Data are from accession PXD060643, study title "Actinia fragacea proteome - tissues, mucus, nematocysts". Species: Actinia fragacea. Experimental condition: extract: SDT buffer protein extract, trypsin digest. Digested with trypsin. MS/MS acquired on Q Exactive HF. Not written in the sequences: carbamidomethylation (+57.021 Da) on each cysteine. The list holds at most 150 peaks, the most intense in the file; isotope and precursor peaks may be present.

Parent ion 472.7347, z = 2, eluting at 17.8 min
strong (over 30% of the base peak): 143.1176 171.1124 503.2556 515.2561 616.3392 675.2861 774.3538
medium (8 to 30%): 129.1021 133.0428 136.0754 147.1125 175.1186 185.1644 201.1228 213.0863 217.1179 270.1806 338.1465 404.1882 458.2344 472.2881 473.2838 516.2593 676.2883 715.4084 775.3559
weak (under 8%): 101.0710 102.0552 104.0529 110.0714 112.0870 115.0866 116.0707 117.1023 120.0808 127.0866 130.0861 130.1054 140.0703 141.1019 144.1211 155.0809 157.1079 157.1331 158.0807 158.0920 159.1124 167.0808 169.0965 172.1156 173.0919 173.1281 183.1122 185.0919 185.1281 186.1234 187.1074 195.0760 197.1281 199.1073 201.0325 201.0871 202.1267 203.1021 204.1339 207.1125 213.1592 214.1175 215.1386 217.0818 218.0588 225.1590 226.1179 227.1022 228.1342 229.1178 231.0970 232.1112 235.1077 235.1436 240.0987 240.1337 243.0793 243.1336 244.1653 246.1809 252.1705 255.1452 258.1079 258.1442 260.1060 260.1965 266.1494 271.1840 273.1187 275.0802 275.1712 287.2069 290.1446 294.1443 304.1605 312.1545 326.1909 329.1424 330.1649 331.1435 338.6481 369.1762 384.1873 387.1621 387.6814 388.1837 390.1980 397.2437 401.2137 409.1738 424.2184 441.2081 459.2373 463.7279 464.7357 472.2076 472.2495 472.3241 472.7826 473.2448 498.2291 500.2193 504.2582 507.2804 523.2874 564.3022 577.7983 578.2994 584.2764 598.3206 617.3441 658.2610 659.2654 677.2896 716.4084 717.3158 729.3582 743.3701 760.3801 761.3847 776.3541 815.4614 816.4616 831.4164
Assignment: GLVCGGPER (99%)
Calculated monoisotopic mass: 943.4546 Da | Precursor error: +0.3 ppm | Share of listed intensity explained: 56% | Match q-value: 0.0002 | Protein match: Integrin beta (LOC116295643, A0A6P8I3A9) | Protein positions: 544-552
Ion assignments: 102.0552 imm. E, 112.0870 imm. R-NH3, 127.0866 int. GP-CO, 133.0428 imm. C(cam), 143.1176 a_2, 144.1211 a_2 isotope, 155.0809 int. GP, 157.1079 y_1-H2O, 158.0920 y_1-NH3, 171.1124 b_2, 172.1156 b_2 isotope, 175.1186 y_1, 185.1644 int. LV-CO, 199.1073 int. PE-CO, 213.1592 int. LV, 218.0588 int. CG, 227.1022 int. PE, 232.1112 int. VC-CO, 252.1705 b_3-H2O, 260.1060 int. VC, 270.1806 b_3, 271.1840 b_3 isotope, 275.0802 int. CGG, 304.1605 y_2, 329.1424 y_6-H2O^2+, 338.1465 y_6^2+, 338.6481 y_6^2+ isotope, 384.1873 y_3-NH3, 387.6814 y_7^2+, 388.1837 y_7^2+ isotope, 401.2137 y_3, 441.2081 y_4-NH3, 458.2344 y_4, 459.2373 y_4 isotope, 463.7279 p-H2O^2+, 498.2291 y_5-NH3, 515.2561 y_5, 516.2593 y_5 isotope, 658.2610 y_6-NH3, 659.2654 y_6-NH3 isotope, 675.2861 y_6, 676.2883 y_6 isotope, 677.2896 y_6 2nd isotope, 774.3538 y_7, 775.3559 y_7 isotope, 776.3541 y_7 2nd isotope
Probable co-eluting peptide: ETVIVNDR/2 at m/z 473.25, with 231.0970 b_2, 290.1446 y_2, 330.1649 b_3, 404.1882 y_3, 503.2556 y_4, 616.3392 y_5, 715.4084 y_6